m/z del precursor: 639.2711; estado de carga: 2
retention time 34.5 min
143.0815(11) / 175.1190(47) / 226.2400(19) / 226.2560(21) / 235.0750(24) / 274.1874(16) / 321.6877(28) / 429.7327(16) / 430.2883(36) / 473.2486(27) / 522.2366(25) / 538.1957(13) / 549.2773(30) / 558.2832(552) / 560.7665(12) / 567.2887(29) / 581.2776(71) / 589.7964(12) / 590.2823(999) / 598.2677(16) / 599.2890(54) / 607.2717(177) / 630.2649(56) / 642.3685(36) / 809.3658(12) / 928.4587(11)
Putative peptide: SM(+15.99)SFS(+79.97)PDRVR (high, 99%)
Elemental formula: C49H81N16O20PS; Mass error: +0.4 ppm; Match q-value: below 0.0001; Order not shown by the fragments: S1-M2, S3-F4, P6-D7
Fragment matches:
| m/z | ion |
|---|---|
| 175.1190 | y1 |
| 235.0750 | b2 |
| 274.1874 | y2 |
| 321.6877 | y5^2 |
| 429.7327 | y7-H3PO4^2 |
| 430.2883 | y3 |
| 473.2486 | y8-H3PO4^2 |
| 522.2366 | y8^2 |
| 538.1957 | b5-H3PO4 |
| 590.2823 | parent-H3PO4^2 |
| 607.2717 | parent-CH4SO^2 |
| 630.2649 | parent-H2O^2 |
| 642.3685 | y5 |
| 809.3658 | y6 |

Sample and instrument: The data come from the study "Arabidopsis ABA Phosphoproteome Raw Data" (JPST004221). This one is from Arabidopsis thaliana. Sample conditions: strain: Col-0; genotype: wild type; material: root; treatment: abscisic acid (ABA); dose: 50 µM; time: 0 min; extract: phosphopeptide enrichment (HAMMOC). Cleaved with trypsin. Acquired on Q Exactive with HCD.